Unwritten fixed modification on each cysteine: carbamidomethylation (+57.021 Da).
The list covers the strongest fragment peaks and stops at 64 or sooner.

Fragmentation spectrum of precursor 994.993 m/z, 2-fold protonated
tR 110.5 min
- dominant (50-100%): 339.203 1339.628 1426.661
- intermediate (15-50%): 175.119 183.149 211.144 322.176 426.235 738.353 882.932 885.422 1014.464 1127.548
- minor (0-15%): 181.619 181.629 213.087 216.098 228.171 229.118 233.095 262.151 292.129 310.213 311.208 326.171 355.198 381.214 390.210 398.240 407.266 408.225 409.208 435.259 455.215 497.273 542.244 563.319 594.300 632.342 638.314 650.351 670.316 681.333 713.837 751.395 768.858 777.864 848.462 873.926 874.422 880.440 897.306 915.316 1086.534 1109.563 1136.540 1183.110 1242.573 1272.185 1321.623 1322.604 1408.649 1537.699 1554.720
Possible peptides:
  [-17.0265]-QIPLQSPDLEFGSGFQSR | confident, 99%
Chemical formula: C89H133N23O29
Explained intensity: 85%
Bond coverage: 15 of 17
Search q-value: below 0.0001
Ions assigned:
y12: 1339.628
y13: 1426.661
internal-PLQ: 339.203
y8: 885.422
y16++: 882.932
internal-PLQS: 426.235
y7: 738.353
y9: 1014.464
internal-IP-CO: 183.149
internal-IP: 211.144
b3: 322.176
y10: 1127.548
y1: 175.119
b6: 650.351
y16-NH3++: 874.422
y5: 594.300
internal-QS: 216.098
y14: 1554.720
y16-H2O++: 873.926
y14-H2O++: 768.858
y6: 681.333
y11: 1242.573
y12++: 670.316
y14++: 777.864
y3: 390.210
y2: 262.151
b4: 435.259
a4: 407.266
y13-H2O: 1408.649
internal-PD: 213.087
y14-NH3: 1537.699
y12-NH3: 1322.604
internal-PDL: 326.171
internal-PDLE: 455.215
y12-H2O: 1321.623
b6-H2O: 632.342
internal-FGS: 292.129
y13++: 713.837
b5: 563.319
internal-PLQSPD: 638.314
internal-DL: 229.118

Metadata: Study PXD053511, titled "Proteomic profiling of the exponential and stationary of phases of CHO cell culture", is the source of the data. This one is from Cricetulus griseus. A non-antibody-producing CHO-K1GS cell line was grown in shake flasks to compare the proteome of exponential and stationary growth phases. Cells were harvested at 96 h (exponential, n = 4 flasks) and at 168 h (stationary, n = 4 flasks) after seeding. Conditions of this sample: strain: CHO-K1GS (non-antibody producing); material: cell pellet; medium: CD FortiCHO with 4 mM L-glutamine; treatment: cycloheximide before harvest; dose: 100 µg/ml for 5 min; time: 96 h (exponential phase). Peptides were produced with trypsin as the protease. Mass spectrometer: Orbitrap Eclipse. Fragmentation method: HCD.